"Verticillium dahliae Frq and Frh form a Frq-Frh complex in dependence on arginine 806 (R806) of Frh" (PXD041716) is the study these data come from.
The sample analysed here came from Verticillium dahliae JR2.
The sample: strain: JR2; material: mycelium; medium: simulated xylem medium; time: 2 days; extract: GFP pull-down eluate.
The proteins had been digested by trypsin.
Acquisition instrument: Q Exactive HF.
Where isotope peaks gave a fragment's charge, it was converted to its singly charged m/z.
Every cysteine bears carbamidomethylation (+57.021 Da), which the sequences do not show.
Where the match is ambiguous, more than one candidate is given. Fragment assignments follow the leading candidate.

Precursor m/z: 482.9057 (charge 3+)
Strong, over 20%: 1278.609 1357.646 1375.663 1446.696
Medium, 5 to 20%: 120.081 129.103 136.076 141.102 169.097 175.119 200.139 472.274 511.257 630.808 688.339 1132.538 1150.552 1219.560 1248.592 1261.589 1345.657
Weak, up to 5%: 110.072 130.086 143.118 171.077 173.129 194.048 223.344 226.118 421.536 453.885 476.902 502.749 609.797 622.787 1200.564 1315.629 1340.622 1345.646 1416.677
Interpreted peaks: none
Proposed sequence: unknown
Observed mass: 1445.695 Da